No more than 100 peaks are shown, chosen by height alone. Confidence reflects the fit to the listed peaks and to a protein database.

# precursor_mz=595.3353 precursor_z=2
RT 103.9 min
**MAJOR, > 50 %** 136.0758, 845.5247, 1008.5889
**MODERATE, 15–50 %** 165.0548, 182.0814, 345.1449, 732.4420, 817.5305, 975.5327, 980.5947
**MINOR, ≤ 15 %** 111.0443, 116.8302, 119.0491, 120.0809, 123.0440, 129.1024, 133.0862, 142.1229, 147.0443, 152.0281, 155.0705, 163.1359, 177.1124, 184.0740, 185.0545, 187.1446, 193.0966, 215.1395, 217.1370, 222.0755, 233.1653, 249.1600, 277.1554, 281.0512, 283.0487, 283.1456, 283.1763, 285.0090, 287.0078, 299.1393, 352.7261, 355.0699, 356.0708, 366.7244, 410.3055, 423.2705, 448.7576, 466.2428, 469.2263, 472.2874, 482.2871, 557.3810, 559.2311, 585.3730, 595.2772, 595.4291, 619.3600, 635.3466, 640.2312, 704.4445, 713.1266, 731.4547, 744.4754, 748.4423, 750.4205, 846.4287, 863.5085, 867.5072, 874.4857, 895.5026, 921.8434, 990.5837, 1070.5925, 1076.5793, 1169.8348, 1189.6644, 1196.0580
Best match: ITTRLFLYY
Certainty: very strong, 99%
PTMs: none; Calculated monoisotopic mass: 1188.6543 Da; Precursor error: +1.5 ppm; Backbone bonds with an ion: 8 of 8; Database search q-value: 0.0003; Protein: Sphingomyelin synthase-related protein 1 (SAMD8, Q96LT4); Residues: 355-363; Taxon: Homo sapiens; Precursor neutral mass: 1188.656 Da; Order not fixed by the main ion series: none
Peak assignments: immonium F = 120.0809 | immonium Y = 136.0758 | y1 = 182.0814 | a2 = 187.1446 | b2 = 215.1395 | LY-CO internal = 249.1600 | LY internal = 277.1554 | y2 = 345.1449 | b6(2+) = 366.7244 | b7(2+) = 423.2705 | b4 = 472.2874 | a5 = 557.3810 | b5 = 585.3730 | a6 = 704.4445 | b6 = 732.4420 | a7 = 817.5305 | b7 = 845.5247 | y6 = 874.4857 | y7 = 975.5327 | a8 = 980.5947 | b8-H2O = 990.5837 | b8 = 1008.5889 | y8 = 1076.5793 | precursor = 1189.6644

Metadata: The sample analysed here came from Homo sapiens. Frozen tumour tissue was homogenised and lysed in CHAPS. MHC I complexes were immunoprecipitated with W6/32, eluted with acid and peptides desalted on C18 stage tips. Runs used a nanoLC Aurora 25 cm C18 column with a 106 min gradient on an Orbitrap Ascend in DDA mode. Experimental condition: material: primary tumor tissue (colon); clinical group: colorectal adenocarcinoma; extract: HLA class I peptides (W6/32 immunoprecipitation). Enzyme: none (no digestion step). The peptides were measured on Orbitrap Ascend.